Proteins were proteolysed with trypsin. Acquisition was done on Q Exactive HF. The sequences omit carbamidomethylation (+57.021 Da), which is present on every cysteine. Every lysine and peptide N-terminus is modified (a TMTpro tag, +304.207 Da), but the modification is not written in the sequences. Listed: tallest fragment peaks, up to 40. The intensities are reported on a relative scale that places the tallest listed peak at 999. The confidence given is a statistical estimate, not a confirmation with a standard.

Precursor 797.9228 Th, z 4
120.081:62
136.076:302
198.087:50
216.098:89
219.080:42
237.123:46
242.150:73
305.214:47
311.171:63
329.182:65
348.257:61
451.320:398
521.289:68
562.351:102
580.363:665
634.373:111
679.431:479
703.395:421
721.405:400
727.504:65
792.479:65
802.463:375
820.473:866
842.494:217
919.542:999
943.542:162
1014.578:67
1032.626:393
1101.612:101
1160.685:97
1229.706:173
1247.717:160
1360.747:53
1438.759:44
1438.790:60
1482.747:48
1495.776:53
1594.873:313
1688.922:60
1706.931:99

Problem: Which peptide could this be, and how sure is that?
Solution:
* SELSVVLQSMSQIYSMSATYVEK (prob. 0.99)

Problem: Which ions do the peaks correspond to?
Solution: imm. Y = 136.076, internal QS-H2O = 198.087, internal QS = 216.098, internal SM = 219.080, internal LQ = 242.150, whole tag = 305.214, internal LQS-H2O = 311.171, internal LQS = 329.182, y1 = 451.320, b2 = 521.289, y2-H2O = 562.351, y2 = 580.363, b3 = 634.373, y3 = 679.431, b4-H2O = 703.395, b4 = 721.405, a5 = 792.479, b5-H2O = 802.463, b5 = 820.473, y4 = 842.494, b6 = 919.542, y5 = 943.542, y6 = 1014.578, b7 = 1032.626, y7 = 1101.612, b8 = 1160.685, b9-H2O = 1229.706, b9 = 1247.717, b10-H2O = 1360.747, y10 = 1482.747, b13-H2O = 1688.922, b13 = 1706.931

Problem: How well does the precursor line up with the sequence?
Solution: Compared with the calculated m/z (797.9233), the error amounts to -0.7 ppm.

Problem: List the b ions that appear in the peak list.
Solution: b2, b3, b4, b5, b6, b7, b8, b9 and b13.

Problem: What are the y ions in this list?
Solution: y1, y2, y3, y4, y5, y6, y7 and y10.